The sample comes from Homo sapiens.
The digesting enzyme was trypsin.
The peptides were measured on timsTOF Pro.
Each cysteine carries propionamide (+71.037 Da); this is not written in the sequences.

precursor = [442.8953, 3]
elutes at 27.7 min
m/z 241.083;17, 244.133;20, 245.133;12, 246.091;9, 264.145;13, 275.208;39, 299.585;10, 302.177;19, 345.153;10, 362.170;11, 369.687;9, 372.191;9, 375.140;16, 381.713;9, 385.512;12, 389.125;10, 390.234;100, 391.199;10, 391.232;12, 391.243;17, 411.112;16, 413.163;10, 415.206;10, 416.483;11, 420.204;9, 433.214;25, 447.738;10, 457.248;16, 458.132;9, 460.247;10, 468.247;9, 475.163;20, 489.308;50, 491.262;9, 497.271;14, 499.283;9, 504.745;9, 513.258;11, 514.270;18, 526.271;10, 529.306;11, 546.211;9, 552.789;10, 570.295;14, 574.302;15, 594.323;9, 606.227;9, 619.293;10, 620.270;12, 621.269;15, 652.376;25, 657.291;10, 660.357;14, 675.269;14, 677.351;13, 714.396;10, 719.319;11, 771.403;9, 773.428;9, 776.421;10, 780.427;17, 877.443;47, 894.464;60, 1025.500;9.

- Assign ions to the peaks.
  275.208 (y2); 390.234 (y3); 489.308 (y4); 652.376 (y5); 780.427 (y6); 894.464 (y7); 447.738 (y7 2+); 1025.500 (y8); 513.258 (y8 2+); 302.177 (b3); 433.214 (b4); 877.443 (y7-NH3); 504.745 (y8-NH3 2+); 415.206 (b4-H2O); 657.291 (b6-H2O); 245.133 (internal-LM); 246.091 (internal-MN); 391.199 (internal-QYV)

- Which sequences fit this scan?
  TSLMNQYVN(deam)KK
How sure: almost certain

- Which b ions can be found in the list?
  b3 and b4.

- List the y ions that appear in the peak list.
  y2, y3, y4, y5, y6, y7 and y8.

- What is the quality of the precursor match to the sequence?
  The calculated m/z is 442.8956, so the error is -0.7 ppm.

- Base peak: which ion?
  m/z: 390.234 | Ion: y3 | Description: the last 3 residues (NKK), charge 1+